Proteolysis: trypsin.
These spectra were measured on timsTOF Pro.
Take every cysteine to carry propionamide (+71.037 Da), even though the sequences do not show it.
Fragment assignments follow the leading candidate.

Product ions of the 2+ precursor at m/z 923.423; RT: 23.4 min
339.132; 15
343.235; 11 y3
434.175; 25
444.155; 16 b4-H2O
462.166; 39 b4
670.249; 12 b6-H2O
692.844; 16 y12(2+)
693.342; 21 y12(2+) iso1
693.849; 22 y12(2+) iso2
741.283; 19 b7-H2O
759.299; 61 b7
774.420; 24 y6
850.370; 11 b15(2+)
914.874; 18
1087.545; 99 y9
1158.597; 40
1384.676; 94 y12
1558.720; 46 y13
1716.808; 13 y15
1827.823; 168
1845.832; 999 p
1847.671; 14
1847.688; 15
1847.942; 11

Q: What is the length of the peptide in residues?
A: Residues: 16.

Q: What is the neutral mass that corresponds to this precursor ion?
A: Applying (m/z − 1.00728) × 2 yields 1844.831 Da.

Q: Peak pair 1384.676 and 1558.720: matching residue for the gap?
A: It works out to 174.044, which fits cysteine (C) with propionamide (residue mass 174.046).

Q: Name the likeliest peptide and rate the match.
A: EGTCPEAPTDECKPVK (secure, 99%)

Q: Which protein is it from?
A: Serotransferrin (TF, P02787), residues 347 to 362.

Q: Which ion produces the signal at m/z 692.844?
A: mz=692.844; ion=y12(2+); description=the last 12 residues (PEAPTDECKPVK), charge 2+